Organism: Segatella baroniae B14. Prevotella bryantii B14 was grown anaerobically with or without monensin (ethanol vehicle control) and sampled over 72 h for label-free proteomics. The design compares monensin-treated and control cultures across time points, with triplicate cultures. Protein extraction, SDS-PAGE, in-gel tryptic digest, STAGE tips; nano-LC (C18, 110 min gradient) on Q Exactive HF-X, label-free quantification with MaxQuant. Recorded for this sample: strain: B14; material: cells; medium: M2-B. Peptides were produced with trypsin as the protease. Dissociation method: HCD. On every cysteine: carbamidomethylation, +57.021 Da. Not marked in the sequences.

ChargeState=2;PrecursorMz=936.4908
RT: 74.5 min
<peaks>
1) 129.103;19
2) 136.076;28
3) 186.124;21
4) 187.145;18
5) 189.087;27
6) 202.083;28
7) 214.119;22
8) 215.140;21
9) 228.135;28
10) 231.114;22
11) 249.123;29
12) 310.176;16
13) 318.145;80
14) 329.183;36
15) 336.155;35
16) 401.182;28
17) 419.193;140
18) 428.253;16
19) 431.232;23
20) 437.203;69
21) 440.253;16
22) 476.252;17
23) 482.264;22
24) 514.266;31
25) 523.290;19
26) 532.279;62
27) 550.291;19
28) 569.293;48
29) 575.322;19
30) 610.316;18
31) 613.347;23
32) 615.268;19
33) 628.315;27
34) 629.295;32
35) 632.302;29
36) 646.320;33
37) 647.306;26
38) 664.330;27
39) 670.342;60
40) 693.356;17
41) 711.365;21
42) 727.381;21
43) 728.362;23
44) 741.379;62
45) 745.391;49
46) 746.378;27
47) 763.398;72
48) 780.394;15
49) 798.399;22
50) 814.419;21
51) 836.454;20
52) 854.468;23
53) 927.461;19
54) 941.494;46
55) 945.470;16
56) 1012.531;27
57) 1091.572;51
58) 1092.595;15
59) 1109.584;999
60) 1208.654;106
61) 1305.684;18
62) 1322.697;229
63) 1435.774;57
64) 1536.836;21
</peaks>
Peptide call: TSFTINVPASLATSTSFK
ID confidence: confident
Other possibilities: nothing close
Chemical formula: C84H134N20O28 | Error: -0.3 ppm | Explained intensity: 83% | Cleavages seen: 13 of 17 | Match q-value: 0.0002 | Protein: Pectinesterase family (PBR_1877, D8DUX3) | Taxon: Segatella baroniae | Stretches of unproven order: T1-S2, T15-K18
Assignments:
| m/z | ion |
|---|---|
| 129.10 | y1-H2O |
| 186.12 | int NV-CO |
| 187.15 | int TI-CO |
| 189.09 | b2 |
| 214.12 | int NV |
| 215.14 | int TI |
| 228.14 | int IN |
| 231.11 | int FT-H2O |
| 249.12 | int FT |
| 318.15 | b3-H2O |
| 329.18 | int TIN |
| 336.16 | b3 |
| 419.19 | b4-H2O |
| 428.25 | int TINV |
| 437.20 | b4 |
| 440.25 | int PASLA |
| 476.25 | int FTIN |
| 482.26 | y4 |
| 532.28 | b5-H2O |
| 550.29 | b5 |
| 569.29 | y5 |
| 646.32 | b6-H2O |
| 647.31 | b6-NH3 |
| 664.33 | b6 |
| 670.34 | y6 |
| 741.38 | y7 |
| 745.39 | b7-H2O |
| 746.38 | b7-NH3 |
| 763.40 | b7 |
| 836.45 | y8-H2O |
| 854.47 | y8 |
| 941.49 | y9 |
| 1012.53 | y10 |
| 1091.57 | y11-H2O |
| 1109.58 | y11 |
| 1208.65 | y12 |
| 1322.70 | y13 |
| 1435.77 | y14 |
| 1536.84 | y15 |